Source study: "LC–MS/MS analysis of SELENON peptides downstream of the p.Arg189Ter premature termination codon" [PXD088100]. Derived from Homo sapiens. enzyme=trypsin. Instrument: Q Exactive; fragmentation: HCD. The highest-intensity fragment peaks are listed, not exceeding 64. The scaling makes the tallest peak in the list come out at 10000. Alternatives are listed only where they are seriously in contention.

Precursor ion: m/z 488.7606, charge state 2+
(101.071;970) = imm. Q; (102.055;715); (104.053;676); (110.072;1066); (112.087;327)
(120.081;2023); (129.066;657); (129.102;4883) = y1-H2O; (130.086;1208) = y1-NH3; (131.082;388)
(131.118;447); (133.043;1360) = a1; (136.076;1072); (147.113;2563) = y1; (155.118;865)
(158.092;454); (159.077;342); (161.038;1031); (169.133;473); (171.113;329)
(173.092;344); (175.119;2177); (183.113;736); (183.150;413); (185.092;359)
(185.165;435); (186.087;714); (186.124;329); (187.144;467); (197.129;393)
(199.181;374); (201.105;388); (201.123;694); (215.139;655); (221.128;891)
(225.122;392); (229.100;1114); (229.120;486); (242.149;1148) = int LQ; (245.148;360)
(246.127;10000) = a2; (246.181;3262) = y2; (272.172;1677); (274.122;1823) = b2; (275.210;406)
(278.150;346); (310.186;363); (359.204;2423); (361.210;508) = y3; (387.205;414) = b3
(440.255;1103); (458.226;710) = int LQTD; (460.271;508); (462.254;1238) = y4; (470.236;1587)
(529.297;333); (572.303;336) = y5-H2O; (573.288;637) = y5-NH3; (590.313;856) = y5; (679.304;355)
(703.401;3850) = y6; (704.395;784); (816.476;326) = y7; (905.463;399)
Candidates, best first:
* C(+57.02)ILQTDVK (confidence 99%)
Modified residues: carbamidomethylation on C1
Chemical formula: C41H73N11O14S
Theoretical neutral mass: 975.5059 Da
Precursor mass error: +0.7 ppm
Share of listed intensity explained: 52%
Backbone bonds with an ion: 7 of 7
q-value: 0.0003
Organism: Homo sapiens
Stretches of unproven order: none